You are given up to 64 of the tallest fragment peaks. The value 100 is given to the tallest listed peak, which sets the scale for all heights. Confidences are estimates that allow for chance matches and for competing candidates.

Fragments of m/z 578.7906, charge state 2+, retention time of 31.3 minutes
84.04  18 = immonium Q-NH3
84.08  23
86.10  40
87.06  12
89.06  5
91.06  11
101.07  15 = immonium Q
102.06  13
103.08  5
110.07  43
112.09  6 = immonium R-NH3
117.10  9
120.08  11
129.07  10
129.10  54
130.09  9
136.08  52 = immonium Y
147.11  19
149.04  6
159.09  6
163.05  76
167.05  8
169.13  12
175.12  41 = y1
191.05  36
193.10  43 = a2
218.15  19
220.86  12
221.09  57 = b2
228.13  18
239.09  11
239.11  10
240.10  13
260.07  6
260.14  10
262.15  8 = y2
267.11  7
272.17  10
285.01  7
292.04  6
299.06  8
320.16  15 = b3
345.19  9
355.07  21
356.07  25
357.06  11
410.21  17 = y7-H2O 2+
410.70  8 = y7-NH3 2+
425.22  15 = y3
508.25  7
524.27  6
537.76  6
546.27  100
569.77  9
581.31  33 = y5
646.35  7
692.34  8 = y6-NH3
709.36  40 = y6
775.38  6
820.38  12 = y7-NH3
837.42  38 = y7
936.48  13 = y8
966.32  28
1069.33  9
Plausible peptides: {"GYVQQGVYSR": 0.99}
Molecular formula: C51H77N15O16
Precursor mass error: -0.5 ppm
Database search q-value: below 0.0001
Protein match: Zinc finger MIZ domain-containing protein 2 (ZMIZ2, Q8NF64)
Precursor neutral mass: 1155.567 Da
Order not shown by the fragments: G1-Y2, G6-V7

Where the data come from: The material is from Homo sapiens. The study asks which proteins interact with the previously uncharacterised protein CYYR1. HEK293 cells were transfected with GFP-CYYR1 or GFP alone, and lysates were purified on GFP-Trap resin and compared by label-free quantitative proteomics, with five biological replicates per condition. Sample details: strain: HEK293; material: cell lysate; extract: GFP-Trap affinity pull-down. The digest was prepared with trypsin. Which instrument and fragmentation? Q Exactive HF-X and HCD.